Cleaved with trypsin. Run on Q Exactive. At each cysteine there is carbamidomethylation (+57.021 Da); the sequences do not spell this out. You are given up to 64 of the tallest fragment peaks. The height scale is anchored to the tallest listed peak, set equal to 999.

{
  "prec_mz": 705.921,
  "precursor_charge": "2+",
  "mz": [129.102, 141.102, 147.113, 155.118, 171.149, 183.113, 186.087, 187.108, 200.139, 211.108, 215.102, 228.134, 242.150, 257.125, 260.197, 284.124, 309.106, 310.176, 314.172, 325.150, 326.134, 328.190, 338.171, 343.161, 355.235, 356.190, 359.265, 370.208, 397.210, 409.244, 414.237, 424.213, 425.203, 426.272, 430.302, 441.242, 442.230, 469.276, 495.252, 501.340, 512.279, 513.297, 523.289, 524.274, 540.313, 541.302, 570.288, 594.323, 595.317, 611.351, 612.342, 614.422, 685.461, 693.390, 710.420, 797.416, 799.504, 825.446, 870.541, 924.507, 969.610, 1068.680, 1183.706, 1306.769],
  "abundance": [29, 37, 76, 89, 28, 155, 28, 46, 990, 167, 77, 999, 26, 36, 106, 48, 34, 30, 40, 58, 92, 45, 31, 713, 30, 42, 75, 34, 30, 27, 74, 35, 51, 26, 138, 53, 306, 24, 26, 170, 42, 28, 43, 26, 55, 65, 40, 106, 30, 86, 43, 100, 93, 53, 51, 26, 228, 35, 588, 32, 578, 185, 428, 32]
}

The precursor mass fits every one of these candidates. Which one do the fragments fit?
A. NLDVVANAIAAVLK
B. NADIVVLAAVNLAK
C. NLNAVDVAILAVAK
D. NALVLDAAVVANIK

The answer is A. The matched b and y ions number 17 for A, 4 for B, 8 for C and 3 for D.

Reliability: confident, 99%
Interpreted peaks: b2 at 228.134, a2 at 200.139, b3 at 343.161, y9 at 870.541, y10 at 969.610, y12 at 1183.706, b4 at 442.230, y8 at 799.504, y11 at 1068.680, y5 at 501.340, b2-NH3 at 211.108, y4 at 430.302, b6-H2O at 594.323, y2 at 260.197, y6 at 614.422, y7 at 685.461, b3-NH3 at 326.134, internal DV at 215.102, y1 at 147.113, y3 at 359.265, a4 at 414.237, b5 at 541.302, b3-H2O at 325.150, b4-NH3 at 425.203, internal DV-CO at 187.108, b5-H2O at 523.289, internal VANA at 356.190, internal DVV at 314.172, internal ANA at 257.125, internal ANAI at 370.208, internal IAAV at 355.235, y1-H2O at 129.102, internal AN at 186.087, b8 at 797.416, internal AAV at 242.150, b5-NH3 at 524.274